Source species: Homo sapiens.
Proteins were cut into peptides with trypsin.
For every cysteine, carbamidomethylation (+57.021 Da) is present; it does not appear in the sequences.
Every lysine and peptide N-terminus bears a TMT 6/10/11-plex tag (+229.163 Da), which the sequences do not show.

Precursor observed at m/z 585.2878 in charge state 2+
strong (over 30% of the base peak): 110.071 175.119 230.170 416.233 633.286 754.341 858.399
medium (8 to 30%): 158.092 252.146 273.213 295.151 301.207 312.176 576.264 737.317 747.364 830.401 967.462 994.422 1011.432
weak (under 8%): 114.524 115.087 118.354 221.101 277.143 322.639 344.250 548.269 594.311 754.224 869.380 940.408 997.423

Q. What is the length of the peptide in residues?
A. A total of 8 residues.

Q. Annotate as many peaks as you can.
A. [(175.12, "y1 +R"), (312.18, "y2 +H"), (594.31, "y5 +GPQ"), (754.34, "y6 +C"), (301.21, "b1 +A"), (416.23, "b2 +D"), (576.26, "b3 +C"), (633.29, "b4 +G"), (858.40, "b6 +PQ"), (158.09, "y1-17"), (295.15, "y2-17"), (737.32, "y6-17"), (273.21, "a1"), (548.27, "a3"), (830.40, "a6"), (110.07, "imm. H"), (230.17, "tag ion")]

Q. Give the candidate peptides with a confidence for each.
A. ADCGPQHR 99%

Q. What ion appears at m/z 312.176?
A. mz=312.176; ion=y2; description=the last 2 residues (HR), charge 1+

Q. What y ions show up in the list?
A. y1, y2, y5 and y6.